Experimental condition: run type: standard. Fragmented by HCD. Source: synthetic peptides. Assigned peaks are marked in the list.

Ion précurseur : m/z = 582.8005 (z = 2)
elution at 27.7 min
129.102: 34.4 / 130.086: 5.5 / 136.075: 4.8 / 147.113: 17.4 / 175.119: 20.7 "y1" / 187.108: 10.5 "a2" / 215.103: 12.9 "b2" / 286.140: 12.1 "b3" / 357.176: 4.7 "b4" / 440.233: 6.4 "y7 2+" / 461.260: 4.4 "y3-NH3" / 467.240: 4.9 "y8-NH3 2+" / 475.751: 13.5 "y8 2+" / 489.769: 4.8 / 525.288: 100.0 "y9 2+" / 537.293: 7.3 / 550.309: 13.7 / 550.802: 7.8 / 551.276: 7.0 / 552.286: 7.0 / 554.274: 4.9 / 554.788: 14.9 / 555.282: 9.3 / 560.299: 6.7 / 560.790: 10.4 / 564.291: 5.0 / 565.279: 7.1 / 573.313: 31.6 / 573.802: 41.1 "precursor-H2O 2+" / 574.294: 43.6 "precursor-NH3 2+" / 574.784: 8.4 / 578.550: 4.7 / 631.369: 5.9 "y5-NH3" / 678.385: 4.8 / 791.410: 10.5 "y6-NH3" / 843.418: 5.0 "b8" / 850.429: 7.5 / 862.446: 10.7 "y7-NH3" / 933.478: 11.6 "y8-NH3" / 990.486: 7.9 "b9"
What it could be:
1. DVAAC(cam)AVRFR (99%)
Modified residues: carbamidomethylation on C5; Chemical formula: C49H81N17O14S; Calculated mass: 1163.5870 Da; Precursor mass error: -0.4 ppm; Matched intensity: 59%; Backbone bonds with an ion: 6 of 9; Observed mass: 1163.586 Da